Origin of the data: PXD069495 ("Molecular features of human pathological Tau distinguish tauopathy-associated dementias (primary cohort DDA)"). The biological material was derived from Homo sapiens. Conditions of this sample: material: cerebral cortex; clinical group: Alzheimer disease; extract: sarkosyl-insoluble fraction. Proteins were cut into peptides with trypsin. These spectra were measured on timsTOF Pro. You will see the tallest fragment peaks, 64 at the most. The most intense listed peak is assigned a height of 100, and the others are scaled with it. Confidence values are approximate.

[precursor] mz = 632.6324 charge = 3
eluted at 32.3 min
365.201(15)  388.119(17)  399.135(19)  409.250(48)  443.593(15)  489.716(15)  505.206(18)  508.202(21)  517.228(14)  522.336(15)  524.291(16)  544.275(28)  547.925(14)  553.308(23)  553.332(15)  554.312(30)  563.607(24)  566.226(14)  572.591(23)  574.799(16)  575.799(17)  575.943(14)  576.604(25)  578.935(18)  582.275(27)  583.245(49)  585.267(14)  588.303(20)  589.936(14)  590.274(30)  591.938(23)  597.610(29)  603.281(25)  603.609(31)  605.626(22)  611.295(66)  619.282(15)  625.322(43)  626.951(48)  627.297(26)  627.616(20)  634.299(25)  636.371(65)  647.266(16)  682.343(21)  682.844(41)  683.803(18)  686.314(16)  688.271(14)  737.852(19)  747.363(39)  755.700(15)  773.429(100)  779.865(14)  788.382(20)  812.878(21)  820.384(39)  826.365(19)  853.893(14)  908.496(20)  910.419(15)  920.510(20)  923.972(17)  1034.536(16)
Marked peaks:
y3	409.25
y4	522.34
y9^2+	574.80
b6-CH4SO	583.25
prec-CH4SO^3+	611.30
y10^2+	625.32
prec-NH3^3+	626.95
y5	636.37
y11^2+	682.34
y12-H2O^2+	737.85
y6	773.43
y13-CH4SO^2+	788.38
y13^2+	820.38
y7	920.51
y8	1034.54
Call: AGQM(+15.99)ENTNNFHNLYVK
Certainty: 0.99
Chemical formula: C81H122N24O27S
Backbone bonds with an ion: 10 of 15
Protein match: Adenylate cyclase type 2 (ADCY2, Q08462)
Protein positions: 269-284
Observed mass: 1894.875 Da
Residues the ladder does not order: A1-Q3, M4-E5, Y14-K16